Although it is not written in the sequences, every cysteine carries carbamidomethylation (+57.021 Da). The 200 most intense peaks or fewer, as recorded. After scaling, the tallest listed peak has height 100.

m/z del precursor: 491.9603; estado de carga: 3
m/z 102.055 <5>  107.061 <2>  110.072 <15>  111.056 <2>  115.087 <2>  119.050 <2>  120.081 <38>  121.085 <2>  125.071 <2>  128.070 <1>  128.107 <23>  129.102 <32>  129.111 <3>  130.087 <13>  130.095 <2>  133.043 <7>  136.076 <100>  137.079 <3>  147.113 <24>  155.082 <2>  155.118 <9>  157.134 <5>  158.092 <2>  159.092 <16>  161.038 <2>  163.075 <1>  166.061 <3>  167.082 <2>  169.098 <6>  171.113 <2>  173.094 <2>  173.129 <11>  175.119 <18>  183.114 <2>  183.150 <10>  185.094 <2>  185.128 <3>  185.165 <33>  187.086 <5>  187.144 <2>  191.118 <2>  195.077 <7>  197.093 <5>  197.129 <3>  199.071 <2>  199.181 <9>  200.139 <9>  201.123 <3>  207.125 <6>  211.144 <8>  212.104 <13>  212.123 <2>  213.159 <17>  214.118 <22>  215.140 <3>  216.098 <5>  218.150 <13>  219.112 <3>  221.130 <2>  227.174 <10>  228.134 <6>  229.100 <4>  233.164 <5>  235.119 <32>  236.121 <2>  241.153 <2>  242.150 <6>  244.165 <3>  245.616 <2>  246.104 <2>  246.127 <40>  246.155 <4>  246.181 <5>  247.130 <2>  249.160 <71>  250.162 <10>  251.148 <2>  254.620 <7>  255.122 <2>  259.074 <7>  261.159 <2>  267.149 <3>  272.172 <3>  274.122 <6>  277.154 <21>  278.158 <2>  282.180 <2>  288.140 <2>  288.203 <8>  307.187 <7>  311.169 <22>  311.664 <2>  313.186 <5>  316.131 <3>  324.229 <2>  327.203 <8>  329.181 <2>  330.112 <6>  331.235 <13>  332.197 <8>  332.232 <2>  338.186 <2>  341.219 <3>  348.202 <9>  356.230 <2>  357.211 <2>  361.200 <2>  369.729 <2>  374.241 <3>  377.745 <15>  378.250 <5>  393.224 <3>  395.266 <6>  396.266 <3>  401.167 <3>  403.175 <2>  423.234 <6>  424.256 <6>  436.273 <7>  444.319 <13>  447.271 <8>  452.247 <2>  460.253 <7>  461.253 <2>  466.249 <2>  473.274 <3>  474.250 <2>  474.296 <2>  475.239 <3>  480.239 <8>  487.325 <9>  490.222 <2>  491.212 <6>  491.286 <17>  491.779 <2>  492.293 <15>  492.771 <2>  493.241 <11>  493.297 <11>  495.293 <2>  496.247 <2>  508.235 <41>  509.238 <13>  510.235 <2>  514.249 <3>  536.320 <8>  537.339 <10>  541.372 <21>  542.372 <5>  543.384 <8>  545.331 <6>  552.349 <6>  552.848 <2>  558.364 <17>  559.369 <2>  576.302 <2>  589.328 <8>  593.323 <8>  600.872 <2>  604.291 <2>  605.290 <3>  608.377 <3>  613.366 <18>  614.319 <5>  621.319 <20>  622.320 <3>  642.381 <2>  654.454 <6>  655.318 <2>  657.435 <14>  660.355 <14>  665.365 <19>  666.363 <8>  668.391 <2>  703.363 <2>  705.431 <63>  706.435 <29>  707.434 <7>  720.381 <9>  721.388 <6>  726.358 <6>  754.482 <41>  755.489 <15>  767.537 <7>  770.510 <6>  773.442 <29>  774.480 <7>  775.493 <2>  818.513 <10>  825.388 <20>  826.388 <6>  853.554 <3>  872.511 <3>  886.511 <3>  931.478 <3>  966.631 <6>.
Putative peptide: CLPHIVPNVLLAK (prob. 99%)
PTMs: only the fixed ones
Formula: C68H116N18O16S
Calculated mass: 1472.8537 Da
Precursor error: +3.6 ppm
Matched intensity: 30%
Bond coverage: 11 of 12
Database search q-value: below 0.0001
Order not fixed by the main ion series: C1-L2
Fragment matches: y(1) 147.113 | y(2) 218.150 | y(3) 331.235 | y(4) 444.319 | y(5) 543.384 | y(6) 657.435 | y(7) 754.482 | y(7) 2+ 377.745 | y(8) 853.554 | y(9) 966.631 | y(10) 2+ 552.349 | y(11) 2+ 600.872 | b(2) 274.122 | b(4) 508.235 | b(4) 2+ 254.620 | b(5) 621.319 | b(6) 720.381 | b(8) 931.478 | b(8) 2+ 466.249 | y(1)-H2O 129.102 | y(1)-NH3 130.087 | y(2)-H2O 200.139 | y(2)-NH3 201.123 | b(4)-H2O 490.222 | b(4)-H2O 2+ 245.616 | a(1) 133.043 | a(2) 246.127 | a(4) 480.239 | a(5) 593.323 | int(VPN) 311.169 | int(NVL) 327.203 | int(LPH) 348.202 | int(IVPN) 424.256 | int(PHIV) 447.271 | int(PNVLL) 537.339 | int(PNVLLA) 608.377 | immonium H 110.072 | a(2) 13C 247.130 | b(4) 2+ 13C 255.122 | y(7) 2+ 13C 378.250 | b(4) 13C 509.238 | y(10) 2+ 13C 552.848 | b(5) 13C 622.320 | b(6) 13C 721.388 | y(7) 13C 755.489
Likely co-fragmented peptide: YLFALQVK (2+), giving y(2) 246.181 | b(2) 277.154 | y(3) 374.241 | y(4) 487.325 | y(5) 558.364 | y(6) 705.431 | y(7) 818.513

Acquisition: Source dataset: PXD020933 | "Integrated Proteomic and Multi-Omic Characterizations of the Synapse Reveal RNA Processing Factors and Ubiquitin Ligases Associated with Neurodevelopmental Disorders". Organisms in this study: Homo sapiens and Mus musculus. Recorded for this sample: strain: hiPSC-derived induced neurons; material: induced neurons; time: 3 weeks; extract: postsynaptic density fraction. Enzyme used for proteolysis: trypsin. Fragmentation was carried out by HCD, with Q Exactive as the instrument.